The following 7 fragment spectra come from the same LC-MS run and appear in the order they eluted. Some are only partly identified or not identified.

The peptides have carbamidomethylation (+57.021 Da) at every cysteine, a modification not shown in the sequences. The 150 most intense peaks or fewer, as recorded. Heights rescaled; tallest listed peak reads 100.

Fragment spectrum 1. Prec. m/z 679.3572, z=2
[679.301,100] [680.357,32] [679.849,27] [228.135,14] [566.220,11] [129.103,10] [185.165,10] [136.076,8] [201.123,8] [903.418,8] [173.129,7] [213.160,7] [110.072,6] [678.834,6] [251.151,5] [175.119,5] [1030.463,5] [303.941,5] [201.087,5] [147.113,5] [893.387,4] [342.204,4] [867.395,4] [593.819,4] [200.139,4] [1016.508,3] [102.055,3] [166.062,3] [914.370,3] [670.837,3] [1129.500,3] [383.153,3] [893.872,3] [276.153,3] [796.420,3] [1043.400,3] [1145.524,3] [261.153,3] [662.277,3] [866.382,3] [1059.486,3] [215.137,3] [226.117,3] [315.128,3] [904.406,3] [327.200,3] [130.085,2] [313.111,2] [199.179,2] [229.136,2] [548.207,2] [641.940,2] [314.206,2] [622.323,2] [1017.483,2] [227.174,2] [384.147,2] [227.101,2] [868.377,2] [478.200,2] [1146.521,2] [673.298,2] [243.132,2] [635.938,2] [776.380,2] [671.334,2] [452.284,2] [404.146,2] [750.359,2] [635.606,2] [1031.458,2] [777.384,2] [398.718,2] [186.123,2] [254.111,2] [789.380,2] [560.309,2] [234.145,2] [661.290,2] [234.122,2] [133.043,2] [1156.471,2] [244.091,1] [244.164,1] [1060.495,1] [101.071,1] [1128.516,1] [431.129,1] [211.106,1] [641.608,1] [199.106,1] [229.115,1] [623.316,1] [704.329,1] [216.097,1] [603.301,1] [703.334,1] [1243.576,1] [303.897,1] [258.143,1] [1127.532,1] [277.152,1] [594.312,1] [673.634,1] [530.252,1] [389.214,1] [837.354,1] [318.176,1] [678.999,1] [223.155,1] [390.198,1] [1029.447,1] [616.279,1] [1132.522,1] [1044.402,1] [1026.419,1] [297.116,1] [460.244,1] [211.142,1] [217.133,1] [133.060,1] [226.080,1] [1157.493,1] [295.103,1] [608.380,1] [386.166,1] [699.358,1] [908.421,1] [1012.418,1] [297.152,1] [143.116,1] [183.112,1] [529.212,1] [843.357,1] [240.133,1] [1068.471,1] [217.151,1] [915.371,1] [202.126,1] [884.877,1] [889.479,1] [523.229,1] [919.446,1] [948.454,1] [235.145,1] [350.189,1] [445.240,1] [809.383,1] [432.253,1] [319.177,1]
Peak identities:
mz,ion
147.11,y1 +K
261.15,y2 +N
390.20,y3 +E
603.30,y5 +NV
903.42,y8 +N[Deamidated]GQ
1016.51,y9 +I
1145.52,y10 +E
213.16,b2 +LV
342.20,b3 +E
129.10,y1-H2O
130.09,y1-NH3
1127.53,y10-H2O
1128.52,y10-NH3
185.17,a2
314.21,a3
670.84,parent-NH3^2+
101.07,immonium Q
102.06,immonium E
671.33,parent-NH3^2+ iso1
1146.52,y10 iso1
Candidate: LVEIN[Deamidated]GQNVENK, toss-up, 50% or LVEINGQN[Deamidated]VENK, long shot, 25% or LVEINGQ[Deamidated]NVENK, long shot, 15%

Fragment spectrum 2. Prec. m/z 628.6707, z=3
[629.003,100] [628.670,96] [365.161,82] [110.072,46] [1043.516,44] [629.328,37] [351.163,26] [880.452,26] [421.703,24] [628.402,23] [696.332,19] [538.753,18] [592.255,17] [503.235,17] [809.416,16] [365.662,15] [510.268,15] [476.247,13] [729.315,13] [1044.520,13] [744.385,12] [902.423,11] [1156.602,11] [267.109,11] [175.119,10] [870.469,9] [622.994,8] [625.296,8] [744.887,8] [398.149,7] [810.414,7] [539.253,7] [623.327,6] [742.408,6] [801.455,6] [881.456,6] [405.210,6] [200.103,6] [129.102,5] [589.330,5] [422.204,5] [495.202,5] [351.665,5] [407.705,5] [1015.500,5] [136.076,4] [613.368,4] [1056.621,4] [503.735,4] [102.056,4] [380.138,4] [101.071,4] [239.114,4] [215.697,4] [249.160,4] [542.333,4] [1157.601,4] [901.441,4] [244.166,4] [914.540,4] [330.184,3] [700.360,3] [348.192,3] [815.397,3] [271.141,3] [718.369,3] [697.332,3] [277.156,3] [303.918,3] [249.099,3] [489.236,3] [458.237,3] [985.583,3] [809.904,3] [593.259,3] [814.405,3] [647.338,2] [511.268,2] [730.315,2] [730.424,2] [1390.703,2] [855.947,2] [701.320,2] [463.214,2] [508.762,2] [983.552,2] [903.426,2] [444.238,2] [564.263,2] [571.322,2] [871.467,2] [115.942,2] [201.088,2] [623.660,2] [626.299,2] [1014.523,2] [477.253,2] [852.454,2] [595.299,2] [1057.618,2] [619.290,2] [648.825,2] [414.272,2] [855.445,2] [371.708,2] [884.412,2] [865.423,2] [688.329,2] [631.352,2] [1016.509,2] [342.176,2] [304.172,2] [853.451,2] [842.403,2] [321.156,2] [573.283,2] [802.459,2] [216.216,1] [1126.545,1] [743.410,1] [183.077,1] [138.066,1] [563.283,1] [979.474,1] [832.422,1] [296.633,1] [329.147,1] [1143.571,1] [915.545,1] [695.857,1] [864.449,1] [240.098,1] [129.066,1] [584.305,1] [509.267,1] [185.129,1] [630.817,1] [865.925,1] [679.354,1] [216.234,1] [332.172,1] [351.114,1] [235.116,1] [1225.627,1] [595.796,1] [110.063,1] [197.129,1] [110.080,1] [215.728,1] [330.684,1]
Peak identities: nothing assigned
Candidate: none found

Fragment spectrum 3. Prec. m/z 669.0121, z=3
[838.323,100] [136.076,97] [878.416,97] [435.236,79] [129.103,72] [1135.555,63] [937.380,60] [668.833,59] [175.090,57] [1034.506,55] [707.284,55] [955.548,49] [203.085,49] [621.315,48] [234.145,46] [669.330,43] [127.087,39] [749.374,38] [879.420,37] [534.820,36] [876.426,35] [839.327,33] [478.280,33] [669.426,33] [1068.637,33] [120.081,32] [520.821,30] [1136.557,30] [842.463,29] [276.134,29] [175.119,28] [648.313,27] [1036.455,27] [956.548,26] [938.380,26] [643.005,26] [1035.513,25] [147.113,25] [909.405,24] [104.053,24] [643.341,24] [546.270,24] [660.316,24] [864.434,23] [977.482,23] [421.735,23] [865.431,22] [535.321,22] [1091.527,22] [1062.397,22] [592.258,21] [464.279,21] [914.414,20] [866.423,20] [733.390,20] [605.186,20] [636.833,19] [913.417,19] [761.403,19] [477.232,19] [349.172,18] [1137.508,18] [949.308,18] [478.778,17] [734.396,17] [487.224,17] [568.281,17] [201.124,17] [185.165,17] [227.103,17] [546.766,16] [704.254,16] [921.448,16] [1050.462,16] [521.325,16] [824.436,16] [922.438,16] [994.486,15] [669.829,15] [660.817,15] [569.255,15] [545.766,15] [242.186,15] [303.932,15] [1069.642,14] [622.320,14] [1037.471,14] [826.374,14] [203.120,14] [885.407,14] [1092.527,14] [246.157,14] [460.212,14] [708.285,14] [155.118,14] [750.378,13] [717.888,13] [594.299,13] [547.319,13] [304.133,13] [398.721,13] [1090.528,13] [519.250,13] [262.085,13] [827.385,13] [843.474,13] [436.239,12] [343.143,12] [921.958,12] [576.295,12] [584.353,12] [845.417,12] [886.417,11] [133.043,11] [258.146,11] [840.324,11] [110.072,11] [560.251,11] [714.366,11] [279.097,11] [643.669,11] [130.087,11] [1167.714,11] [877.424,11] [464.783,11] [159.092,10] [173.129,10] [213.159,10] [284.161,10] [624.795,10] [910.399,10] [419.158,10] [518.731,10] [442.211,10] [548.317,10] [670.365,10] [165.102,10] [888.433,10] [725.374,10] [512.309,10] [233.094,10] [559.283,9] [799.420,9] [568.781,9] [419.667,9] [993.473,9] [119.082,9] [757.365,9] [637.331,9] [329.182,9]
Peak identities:
mz,ion
147.11,y1 +K
234.15,y2 +S
349.17,y3 +N[Deamidated]
175.09,y3^2+
477.23,y4 +Q
592.26,y5 +D
707.28,y6 +D
838.32,y7 +M
419.67,y7^2+
242.19,b2 +IK
842.46,b7
421.74,b7^2+
955.55,b8 +I
478.28,b8^2+
1068.64,b9 +L
534.82,b9^2+
584.35,b10^2+ +V
129.10,y1-H2O
130.09,y1-NH3
921.45,b16-NH3^2+
104.05,immonium M
478.78,b8^2+ iso1
535.32,b9^2+ iso1
708.29,y6 iso1
839.33,y7 iso1
840.32,y7 iso2
843.47,b7 iso1
956.55,b8 iso1
1069.64,b9 iso1
Candidate: IKKLEDDILVMDDQN[Deamidated]SK, near certain, 98%
Mods: deamidation on N15 | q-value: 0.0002

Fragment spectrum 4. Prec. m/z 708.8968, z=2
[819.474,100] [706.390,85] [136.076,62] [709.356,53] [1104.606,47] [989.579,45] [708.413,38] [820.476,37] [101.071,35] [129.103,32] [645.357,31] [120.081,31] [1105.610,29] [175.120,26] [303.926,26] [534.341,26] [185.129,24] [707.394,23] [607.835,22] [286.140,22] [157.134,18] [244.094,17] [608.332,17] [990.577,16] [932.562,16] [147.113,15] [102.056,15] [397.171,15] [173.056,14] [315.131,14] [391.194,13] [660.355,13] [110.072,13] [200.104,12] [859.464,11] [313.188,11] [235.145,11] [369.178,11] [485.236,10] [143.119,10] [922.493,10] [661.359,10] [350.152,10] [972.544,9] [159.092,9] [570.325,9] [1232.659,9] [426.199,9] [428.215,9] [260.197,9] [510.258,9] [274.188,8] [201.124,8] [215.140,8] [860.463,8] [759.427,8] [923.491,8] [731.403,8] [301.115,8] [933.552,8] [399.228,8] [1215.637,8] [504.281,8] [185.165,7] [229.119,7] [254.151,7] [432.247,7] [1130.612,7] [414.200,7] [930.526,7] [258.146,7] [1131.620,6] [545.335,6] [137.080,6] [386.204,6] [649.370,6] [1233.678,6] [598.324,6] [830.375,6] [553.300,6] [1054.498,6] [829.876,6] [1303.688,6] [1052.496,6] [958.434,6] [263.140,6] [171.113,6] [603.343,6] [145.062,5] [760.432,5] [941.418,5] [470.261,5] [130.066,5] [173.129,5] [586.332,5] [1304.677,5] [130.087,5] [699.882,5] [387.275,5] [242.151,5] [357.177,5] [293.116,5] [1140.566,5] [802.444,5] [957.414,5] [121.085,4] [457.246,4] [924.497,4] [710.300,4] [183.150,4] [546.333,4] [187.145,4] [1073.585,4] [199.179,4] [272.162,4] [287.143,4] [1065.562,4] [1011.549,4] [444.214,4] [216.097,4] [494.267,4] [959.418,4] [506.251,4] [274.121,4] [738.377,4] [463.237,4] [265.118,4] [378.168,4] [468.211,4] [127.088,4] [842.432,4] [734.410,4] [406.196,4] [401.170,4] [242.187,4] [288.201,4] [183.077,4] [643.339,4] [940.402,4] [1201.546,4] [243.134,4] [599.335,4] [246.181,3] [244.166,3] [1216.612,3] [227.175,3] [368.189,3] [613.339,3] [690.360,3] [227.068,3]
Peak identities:
mz,ion
175.12,y1 +R
274.19,y2 +V
387.28,y3 +I
534.34,y4 +F
649.37,y5 +D
706.39,y6 +G
819.47,y7 +L
932.56,y8 +I
989.58,y9 +G
1104.61,y10 +N[Deamidated]
1232.66,y11 +Q
185.13,b2 +IA
313.19,b3 +Q
428.22,b4 +N[Deamidated]
485.24,b5 +G
598.32,b6 +I
802.44,y7-NH3
1215.64,y11-NH3
607.84,y11-H2O^2+
468.21,b5-NH3
157.13,a2
570.33,a6
143.12,int GI-CO
145.06,int N[Deamidated]G-CO
171.11,int GI
173.06,int N[Deamidated]G
199.18,int IL-CO
200.10,int AQ
216.10,int QN[Deamidated]-CO
227.18,int IL
244.09,int QN[Deamidated]
286.14,int N[Deamidated]GI
301.12,int QN[Deamidated]G
315.13,int AQN[Deamidated]
399.23,int N[Deamidated]GIL
414.20,int QN[Deamidated]GI
101.07,immonium Q
120.08,immonium F
121.09,immonium F iso1
287.14,int N[Deamidated]GI iso1
608.33,y11-H2O^2+ iso1
707.39,y6 iso1
820.48,y7 iso1
990.58,y9 iso1
1105.61,y10 iso1
Candidate: IAQN[Deamidated]GILGDFIVR, near certain, 99%
Mods: deamidation on N4 | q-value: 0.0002

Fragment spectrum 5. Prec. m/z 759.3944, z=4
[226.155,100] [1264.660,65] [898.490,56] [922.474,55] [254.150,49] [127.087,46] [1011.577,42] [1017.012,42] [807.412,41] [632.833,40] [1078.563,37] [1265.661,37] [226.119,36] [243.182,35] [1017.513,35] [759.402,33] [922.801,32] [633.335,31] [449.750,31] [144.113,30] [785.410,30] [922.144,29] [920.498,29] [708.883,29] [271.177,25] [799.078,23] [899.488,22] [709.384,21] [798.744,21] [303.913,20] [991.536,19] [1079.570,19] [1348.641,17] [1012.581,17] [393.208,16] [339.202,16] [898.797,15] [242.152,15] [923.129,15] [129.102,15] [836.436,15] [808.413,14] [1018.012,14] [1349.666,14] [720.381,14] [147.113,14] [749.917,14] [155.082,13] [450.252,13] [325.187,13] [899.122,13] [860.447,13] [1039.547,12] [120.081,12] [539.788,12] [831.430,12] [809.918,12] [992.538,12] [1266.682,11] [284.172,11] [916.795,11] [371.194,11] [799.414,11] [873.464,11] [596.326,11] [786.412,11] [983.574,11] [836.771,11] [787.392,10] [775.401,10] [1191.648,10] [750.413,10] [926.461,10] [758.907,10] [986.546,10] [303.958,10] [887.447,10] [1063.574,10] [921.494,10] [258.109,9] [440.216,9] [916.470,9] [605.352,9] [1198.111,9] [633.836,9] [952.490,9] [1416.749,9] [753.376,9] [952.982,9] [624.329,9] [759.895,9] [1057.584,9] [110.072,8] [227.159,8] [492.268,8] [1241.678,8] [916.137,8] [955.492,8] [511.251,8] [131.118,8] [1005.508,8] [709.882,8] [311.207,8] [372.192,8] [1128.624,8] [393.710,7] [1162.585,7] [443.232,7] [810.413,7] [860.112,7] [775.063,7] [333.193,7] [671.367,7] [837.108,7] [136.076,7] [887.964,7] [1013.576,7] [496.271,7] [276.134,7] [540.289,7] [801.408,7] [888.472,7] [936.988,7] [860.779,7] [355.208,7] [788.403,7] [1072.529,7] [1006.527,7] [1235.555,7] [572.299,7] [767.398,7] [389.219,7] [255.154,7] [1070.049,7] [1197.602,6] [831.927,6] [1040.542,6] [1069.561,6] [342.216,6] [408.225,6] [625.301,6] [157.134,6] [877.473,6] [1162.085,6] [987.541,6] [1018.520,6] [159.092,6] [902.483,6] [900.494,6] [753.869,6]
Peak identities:
mz,ion
147.11,y1 +K
284.17,y2 +H
355.21,y3 +A
492.27,y4 +H
605.35,y5 +L
720.38,y6 +D
807.41,y7 +S
920.50,y8 +L
991.54,y9 +A
496.27,y9^2+
1078.56,y10 +S
539.79,y10^2+
1191.65,y11 +L
596.33,y11^2+
1416.75,y14 +PGA
708.88,y14^2+
936.99,y18^2+
1005.51,y19^2+ +H
1069.56,y21^2+ +AG
1162.09,y23^2+ +NA
775.06,y23^3+
1197.60,y24^2+ +A
798.74,y24^3+
836.44,y25^3+ +L
860.11,y26^3+ +A
922.14,y28^3+ +AD
271.18,b2 +K[Carbamyl]V
342.22,b3 +A
753.38,b15^2+
809.92,b16^2+ +L
922.47,b19^2+ +PGA
129.10,y1-H2O
902.48,y8-H2O
254.15,b2-NH3
127.09,b2-H2O^2+
325.19,b3-NH3
440.22,b4-NH3
511.25,b5-NH3
624.33,b6-NH3
801.41,b16-NH3^2+
144.11,a1
243.18,a2
759.40,parent^4+
155.08,int PG
226.12,int PGA
242.15,int GAL
258.11,int ADA
339.20,int LPGA
371.19,int ADAL
110.07,immonium H
255.15,b2-NH3 iso1
540.29,y10^2+ iso1
709.38,y14^2+ iso1
709.88,y14^2+ iso2
775.40,y23^3+ iso1
799.08,y24^3+ iso1
799.41,y24^3+ iso2
808.41,y7 iso1
810.41,b16^2+ iso1
836.77,y25^3+ iso1
837.11,y25^3+ iso2
860.45,y26^3+ iso1
860.78,y26^3+ iso2
921.49,y8 iso1
992.54,y9 iso1
1079.57,y10 iso1
1162.59,y23^2+ iso1
1198.11,y24^2+ iso1
Candidate: K[Carbamyl]VADALANAAGHLDDLPGALSALSDLHAHK, likely, 70% or [Carbamyl]-KVADALANAAGHLDDLPGALSALSDLHAHK, long shot, 15%

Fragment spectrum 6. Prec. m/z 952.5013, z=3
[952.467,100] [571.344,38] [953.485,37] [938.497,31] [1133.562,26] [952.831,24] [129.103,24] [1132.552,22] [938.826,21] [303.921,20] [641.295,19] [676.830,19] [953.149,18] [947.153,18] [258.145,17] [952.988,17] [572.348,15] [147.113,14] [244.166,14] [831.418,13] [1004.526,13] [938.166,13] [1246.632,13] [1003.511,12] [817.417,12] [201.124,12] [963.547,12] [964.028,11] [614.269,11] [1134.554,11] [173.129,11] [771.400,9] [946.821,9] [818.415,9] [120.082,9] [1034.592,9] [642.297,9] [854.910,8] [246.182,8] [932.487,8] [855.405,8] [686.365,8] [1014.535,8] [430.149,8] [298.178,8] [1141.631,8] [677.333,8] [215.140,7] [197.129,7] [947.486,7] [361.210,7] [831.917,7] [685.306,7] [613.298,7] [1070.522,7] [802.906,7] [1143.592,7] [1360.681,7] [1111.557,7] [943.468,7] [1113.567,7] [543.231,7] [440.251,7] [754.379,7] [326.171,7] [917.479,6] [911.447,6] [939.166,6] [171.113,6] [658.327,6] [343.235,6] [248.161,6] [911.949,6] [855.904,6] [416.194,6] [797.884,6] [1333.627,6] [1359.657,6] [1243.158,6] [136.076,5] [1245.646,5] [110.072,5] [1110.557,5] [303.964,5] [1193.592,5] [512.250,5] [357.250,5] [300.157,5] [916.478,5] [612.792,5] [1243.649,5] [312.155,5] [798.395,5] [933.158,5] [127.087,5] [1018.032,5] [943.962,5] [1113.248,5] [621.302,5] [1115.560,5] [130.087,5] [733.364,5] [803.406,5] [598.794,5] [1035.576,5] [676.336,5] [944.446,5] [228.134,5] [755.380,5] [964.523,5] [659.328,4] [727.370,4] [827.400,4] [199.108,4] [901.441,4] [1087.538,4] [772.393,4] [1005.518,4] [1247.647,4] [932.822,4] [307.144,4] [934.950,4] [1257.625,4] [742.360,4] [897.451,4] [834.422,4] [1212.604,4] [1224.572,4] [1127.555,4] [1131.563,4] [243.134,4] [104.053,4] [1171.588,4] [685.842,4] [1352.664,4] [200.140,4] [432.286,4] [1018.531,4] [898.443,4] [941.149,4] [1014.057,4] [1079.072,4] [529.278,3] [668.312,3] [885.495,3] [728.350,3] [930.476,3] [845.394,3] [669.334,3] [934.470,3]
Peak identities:
mz,ion
147.11,y1 +K
248.16,y2 +T
432.29,y4 +AI
1034.59,y9
1257.63,y21^2+
901.44,b8
1087.54,b9 +W
1224.57,b10 +H
612.79,b10^2+
676.83,b11^2+ +Q
733.36,b12^2+ +L
797.88,b13^2+ +E
854.91,b14^2+ +N
911.45,b15^2+ +I
1070.52,b18^2+ +GNF
1212.60,b20^2+ +IK[Carbamyl]
129.10,y1-H2O
130.09,y1-NH3
343.24,y3-H2O
668.31,b11-NH3^2+
946.82,parent-NH3^3+
110.07,immonium H
120.08,immonium F
613.30,b10^2+ iso1
677.33,b11^2+ iso1
855.41,b14^2+ iso1
855.90,b14^2+ iso2
911.95,b15^2+ iso1
947.15,parent-NH3^3+ iso1
947.49,parent-NH3^3+ iso2
Candidate: KVNESTQNWHQLENIGNFIK[Carbamyl]AITK, likely, 75% or KVNESTQNWHQLENIGNFIKAITK[Carbamyl], long shot, 10%

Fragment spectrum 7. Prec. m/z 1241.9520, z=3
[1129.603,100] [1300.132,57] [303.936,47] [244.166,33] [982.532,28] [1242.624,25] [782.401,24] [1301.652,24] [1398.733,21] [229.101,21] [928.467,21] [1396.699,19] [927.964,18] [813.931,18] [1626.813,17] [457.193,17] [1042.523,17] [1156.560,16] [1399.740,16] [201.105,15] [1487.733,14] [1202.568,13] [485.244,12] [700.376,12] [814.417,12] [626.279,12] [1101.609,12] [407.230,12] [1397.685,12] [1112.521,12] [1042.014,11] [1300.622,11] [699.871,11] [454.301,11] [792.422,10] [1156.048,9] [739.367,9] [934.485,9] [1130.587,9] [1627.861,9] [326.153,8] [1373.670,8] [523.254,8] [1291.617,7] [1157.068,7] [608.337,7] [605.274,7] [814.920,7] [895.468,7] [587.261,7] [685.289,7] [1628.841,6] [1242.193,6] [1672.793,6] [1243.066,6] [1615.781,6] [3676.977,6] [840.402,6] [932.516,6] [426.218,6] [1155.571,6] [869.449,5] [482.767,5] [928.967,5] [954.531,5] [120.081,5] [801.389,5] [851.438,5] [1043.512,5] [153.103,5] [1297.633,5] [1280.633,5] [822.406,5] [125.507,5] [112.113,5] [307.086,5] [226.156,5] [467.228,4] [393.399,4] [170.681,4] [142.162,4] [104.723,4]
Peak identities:
mz,ion
244.17,y2 +PK
454.30,y4 +PL
932.52,y8
1398.73,y13
699.87,y13^2+
1626.81,y15 +PM
813.93,y15^2+
927.96,y17^2+ +PM
1042.01,y19^2+ +PM
605.27,b8
801.39,b10 +PV
1297.63,b16
1396.70,b17 +V
226.16,y2-H2O
587.26,b8-H2O
840.40,b11-H2O
326.15,int PMP
457.19,int PMPM
467.23,int PSPNA
523.25,int PVGGPD
685.29,int PMPMPM
120.08,immonium F
700.38,y13^2+ iso1
928.47,y17^2+ iso1
928.97,y17^2+ iso2
1042.52,y19^2+ iso1
1399.74,y13 iso1
Candidate: GGGGGFTAPVGGPDGIVPM[Oxidation]PMPMPMPSPNAPFAYPLPK as its M+1 isotope, toss-up, 50% or GGGGGFTAPVGGPDGIVP[Oxidation]MPMPMPMPSPNAPFAYPLPK as its M+1 isotope, long shot, 30%

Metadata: This sample is of Mus musculus origin. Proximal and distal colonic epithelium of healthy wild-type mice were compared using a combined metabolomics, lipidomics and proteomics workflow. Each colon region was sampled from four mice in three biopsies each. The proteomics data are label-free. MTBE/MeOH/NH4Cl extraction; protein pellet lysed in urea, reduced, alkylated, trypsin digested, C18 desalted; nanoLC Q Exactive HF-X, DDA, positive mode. Conditions of this sample: genotype: wild type; health: healthy. Proteins were subjected to digestion with trypsin. Peptides were fragmented with HCD and the spectra were recorded on Q Exactive HF-X.